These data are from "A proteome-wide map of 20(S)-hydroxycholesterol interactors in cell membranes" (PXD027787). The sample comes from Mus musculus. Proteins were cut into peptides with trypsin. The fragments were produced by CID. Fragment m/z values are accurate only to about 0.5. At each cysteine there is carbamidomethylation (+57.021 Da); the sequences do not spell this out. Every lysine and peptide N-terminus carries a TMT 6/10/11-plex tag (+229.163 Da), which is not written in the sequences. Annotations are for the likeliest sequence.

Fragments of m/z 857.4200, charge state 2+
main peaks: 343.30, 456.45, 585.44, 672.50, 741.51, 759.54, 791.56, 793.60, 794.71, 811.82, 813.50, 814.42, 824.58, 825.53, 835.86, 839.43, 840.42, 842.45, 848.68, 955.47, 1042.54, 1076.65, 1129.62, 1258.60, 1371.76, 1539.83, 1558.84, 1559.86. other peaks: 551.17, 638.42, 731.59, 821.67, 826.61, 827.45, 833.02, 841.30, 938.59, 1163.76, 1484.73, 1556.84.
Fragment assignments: y4 551.17, y5 638.42, y8 955.47, y9 1042.54, y10 1129.62, y11 1258.60, y12 1371.76, b1 343.30, b2 456.45, b3 585.44, b4 672.50, b5 759.54, b8 1076.65, b9 1163.76, b12 1539.83, b5-H2O 741.51, a5 731.59, precursor-H2O²⁺ 848.68
Best match: LLESSPGYSCSER 0.99
PTMs: only the fixed ones; Monoisotopic mass: 1712.8242 Da; Explained intensity: 49%; Bond coverage: 8 of 12; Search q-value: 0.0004; Taxon: Mus musculus